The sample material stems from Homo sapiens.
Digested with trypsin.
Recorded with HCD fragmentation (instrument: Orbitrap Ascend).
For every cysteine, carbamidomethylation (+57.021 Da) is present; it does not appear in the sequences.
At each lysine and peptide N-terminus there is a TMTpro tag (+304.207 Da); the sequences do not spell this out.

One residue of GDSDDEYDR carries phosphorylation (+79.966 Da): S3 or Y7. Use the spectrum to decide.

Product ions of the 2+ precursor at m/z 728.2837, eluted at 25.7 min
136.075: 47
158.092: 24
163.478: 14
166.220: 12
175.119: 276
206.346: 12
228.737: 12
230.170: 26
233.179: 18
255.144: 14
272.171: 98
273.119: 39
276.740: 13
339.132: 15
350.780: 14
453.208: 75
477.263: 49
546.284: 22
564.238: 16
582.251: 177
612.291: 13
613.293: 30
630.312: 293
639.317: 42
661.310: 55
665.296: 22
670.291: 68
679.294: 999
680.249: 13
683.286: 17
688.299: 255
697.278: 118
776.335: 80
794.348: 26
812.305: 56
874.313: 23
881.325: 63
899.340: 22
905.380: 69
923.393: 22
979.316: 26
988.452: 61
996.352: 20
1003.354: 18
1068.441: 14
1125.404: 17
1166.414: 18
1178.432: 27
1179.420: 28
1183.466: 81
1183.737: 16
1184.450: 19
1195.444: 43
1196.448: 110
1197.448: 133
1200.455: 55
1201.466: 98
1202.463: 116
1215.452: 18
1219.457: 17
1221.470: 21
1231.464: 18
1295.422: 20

The signal assigned to y3+ at 453.208, y4+ at 582.251 and y5+ at 697.278 is compatible with S3 and not with Y7. GDS[+79.9663]DDEYDR, modified at S3.

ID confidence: secure, 99%
Peak assignments: 136.08 imm. Y, 158.09 y1-NH3+, 175.12 y1+, 273.12 y2-NH3+, 453.21 y3+, 477.26 b2+, 546.28 b3-H3PO4+, 564.24 y4-H2O+, 582.25 y4+, 661.31 b4-H3PO4+, 679.29 precursor-H3PO4++, 680.25 y5-NH3+, 697.28 y5+, 776.34 b5-H3PO4+, 812.31 y6+, 874.31 b5+, 881.33 y7-H3PO4+, 905.38 b6-H3PO4+, 996.35 y8-H3PO4+, 1003.35 b6+, 1068.44 b7-H3PO4+, 1166.41 b7+, 1183.47 b8-H3PO4+